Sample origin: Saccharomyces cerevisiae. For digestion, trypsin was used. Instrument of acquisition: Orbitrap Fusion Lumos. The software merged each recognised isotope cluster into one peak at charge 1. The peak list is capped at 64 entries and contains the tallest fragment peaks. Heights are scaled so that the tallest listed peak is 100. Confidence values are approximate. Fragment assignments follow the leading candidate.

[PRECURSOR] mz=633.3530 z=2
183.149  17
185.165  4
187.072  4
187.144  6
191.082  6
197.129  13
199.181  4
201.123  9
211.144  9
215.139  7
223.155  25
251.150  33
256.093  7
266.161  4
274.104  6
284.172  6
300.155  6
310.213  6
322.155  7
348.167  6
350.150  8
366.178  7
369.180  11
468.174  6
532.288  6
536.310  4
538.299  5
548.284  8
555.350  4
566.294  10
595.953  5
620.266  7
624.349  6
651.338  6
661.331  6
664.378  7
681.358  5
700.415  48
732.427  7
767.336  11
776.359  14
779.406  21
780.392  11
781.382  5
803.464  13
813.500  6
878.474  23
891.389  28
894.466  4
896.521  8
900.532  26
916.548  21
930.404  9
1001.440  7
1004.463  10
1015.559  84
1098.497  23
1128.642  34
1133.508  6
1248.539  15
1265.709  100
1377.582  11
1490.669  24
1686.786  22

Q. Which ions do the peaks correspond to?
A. 700.42 is y6 | 813.50 is y7 +L | 900.53 is y8 +S | 1015.56 is y9 +D | 1128.64 is y10 +L | 251.15 is b2 +HL | 366.18 is b3 +D | 566.29 is b5 +SL | 348.17 is b3-H2O | 548.28 is b5-H2O | 223.16 is a2 | 538.30 is a5 | 624.35 is parent-H2O++ | 1265.71 is parent

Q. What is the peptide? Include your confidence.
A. HLDSLPFAPLR
ID confidence: 0.99